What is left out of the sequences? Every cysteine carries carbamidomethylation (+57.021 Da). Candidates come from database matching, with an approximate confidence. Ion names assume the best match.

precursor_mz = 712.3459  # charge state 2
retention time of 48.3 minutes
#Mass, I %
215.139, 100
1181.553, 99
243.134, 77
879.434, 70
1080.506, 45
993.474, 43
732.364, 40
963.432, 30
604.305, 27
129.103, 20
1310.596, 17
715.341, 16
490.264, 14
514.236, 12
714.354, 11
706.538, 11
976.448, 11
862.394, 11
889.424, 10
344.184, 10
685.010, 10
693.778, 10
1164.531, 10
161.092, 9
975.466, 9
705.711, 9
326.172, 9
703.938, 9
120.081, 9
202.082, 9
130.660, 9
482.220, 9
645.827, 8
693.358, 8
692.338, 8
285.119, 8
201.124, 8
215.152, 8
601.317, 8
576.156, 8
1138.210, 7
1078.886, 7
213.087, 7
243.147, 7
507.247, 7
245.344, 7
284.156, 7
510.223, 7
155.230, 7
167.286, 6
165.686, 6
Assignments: {"215.139": "a2", "1181.553": "y10", "243.134": "b2", "879.434": "y7", "1080.506": "y9", "993.474": "y8", "732.364": "y6", "604.305": "y5", "1310.596": "y11", "715.341": "y6-NH3", "490.264": "y4", "514.236": "int QNRD", "714.354": "y6-H2O", "976.448": "y8-NH3", "344.184": "b3", "1164.531": "y10-NH3", "975.466": "y8-H2O", "326.172": "b3-H2O", "120.081": "imm F", "202.082": "int SN", "201.124": "y2-H2O"}
Call: LETSNFQNRDLS (prob. 0.99)
Chemical formula: C59H94N18O23; Error: +2.3 ppm; Backbone bonds with an ion: 8 of 11; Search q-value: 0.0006; From protein: Proteasome activator complex subunit 3 isoform X1 (LOC113498463, A0A7E5W0X8); Protein positions: 44-55; Protein's organism: Trichoplusia ni; Peptide ends: one end was not made by the enzyme

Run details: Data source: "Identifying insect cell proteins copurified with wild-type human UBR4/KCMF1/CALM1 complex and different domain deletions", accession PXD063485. The sample was obtained from Trichoplusia ni. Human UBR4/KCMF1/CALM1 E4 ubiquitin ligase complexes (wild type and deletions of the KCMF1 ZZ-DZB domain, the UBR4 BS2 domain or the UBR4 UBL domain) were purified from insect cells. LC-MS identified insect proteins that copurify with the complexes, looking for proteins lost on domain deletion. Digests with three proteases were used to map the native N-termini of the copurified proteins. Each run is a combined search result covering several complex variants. Recorded for this sample: strain: High Five cells; material: purified recombinant human UBR4/KCMF1/CALM1 complex with copurified insect proteins; extract: HisTrap affinity and size-exclusion purification. The digest was prepared with Asp-N. The mass spectrometer used was Orbitrap Exploris 480, with HCD as the fragmentation method.